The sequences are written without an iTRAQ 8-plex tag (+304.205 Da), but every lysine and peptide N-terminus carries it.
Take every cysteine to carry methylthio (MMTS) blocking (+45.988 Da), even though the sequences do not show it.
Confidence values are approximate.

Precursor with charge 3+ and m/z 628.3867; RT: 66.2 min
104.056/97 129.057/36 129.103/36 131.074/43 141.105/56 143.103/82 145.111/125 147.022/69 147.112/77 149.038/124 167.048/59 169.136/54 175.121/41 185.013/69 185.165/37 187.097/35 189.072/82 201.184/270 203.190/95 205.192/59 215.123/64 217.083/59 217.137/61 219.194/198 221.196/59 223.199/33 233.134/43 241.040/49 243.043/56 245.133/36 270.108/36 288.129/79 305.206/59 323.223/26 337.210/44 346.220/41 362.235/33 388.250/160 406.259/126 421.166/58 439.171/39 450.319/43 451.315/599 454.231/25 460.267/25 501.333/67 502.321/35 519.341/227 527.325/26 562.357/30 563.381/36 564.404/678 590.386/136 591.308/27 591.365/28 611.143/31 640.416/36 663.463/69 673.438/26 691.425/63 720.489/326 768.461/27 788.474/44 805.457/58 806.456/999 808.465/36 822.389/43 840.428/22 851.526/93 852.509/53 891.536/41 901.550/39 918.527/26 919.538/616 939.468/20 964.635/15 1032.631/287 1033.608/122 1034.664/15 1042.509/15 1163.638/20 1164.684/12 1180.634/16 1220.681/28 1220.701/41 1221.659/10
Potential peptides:
1. TLATDILMGVLK (confidence 0.99)
Calculated mass: 1882.1423 Da; Bonds covered: 11 of 11; Taxon: Homo sapiens
Peaks accounted for: [(806.456, "b5"), (564.404, "y2"), (919.538, "b6"), (451.315, "y1"), (720.489, "y4"), (1032.631, "b7"), (519.341, "b2"), (590.386, "b3"), (406.259, "b1"), (851.526, "y5"), (663.463, "y3"), (501.333, "b2-H2O"), (691.425, "b4"), (217.083, "int(TD)"), (891.536, "a6"), (1220.681, "b9")]

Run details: The sample was taken from Homo sapiens. Enzyme used for proteolysis: trypsin. Instrument = TripleTOF 5600.